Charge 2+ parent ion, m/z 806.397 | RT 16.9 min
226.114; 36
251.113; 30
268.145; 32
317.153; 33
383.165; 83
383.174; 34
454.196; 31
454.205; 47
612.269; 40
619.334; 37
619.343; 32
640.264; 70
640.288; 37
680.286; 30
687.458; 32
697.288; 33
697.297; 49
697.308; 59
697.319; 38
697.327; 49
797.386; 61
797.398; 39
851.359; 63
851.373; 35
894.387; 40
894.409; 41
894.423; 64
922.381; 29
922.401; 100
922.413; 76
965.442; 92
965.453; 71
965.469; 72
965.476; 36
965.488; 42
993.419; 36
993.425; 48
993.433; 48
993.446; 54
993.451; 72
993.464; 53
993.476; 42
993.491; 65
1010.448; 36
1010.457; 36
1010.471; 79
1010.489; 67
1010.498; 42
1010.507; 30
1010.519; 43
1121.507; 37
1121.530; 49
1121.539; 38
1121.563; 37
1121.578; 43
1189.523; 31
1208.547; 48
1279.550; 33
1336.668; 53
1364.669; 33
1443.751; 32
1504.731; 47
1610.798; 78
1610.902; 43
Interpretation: (pyro)-QRDAWGPGAAKSGVGTA (confidence 99%)
PTMs: cyclisation to pyroglutamate on the N-terminus
Formula: C69H106N22O23
Matched intensity: 29%
Bond coverage: 10 of 16
From protein: Transferrin receptor protein 1 (TFRC, P02786)
Measured neutral mass: 1610.779 Da
Order taken from the database: Q1-R2, P7-G8, S12-V14, G15-A17
Labelled peaks: b2-NH3 (251.11), b2 (268.15), b3 (383.17), b4 (454.21), y7 (619.34), b5 (640.29), b6-NH3 (680.29), b6 (697.31), precursor-H2O++ (797.40), b8 (851.37), a9 (894.42), b9 (922.41), a10 (965.45), b10 (993.45), b11 (1121.54), a14 (1336.67), b14 (1364.67), b16-H2O (1504.73)

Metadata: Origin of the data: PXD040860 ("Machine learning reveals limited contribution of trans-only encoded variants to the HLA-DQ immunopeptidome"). Species: Homo sapiens. The sample: run type: fraction series; strain: IHW09043; material: HLA-homozygous B lymphoblastoid cells; medium: RPMI with 15% fetal bovine serum and sodium pyruvate; extract: HLA-DQ-bound peptides (SPVL3 antibody affinity eluate); fraction: RP-HPLC fraction 19. Digestion protocol: none (no protease). Tandem mass spectra were obtained on TripleTOF 5600.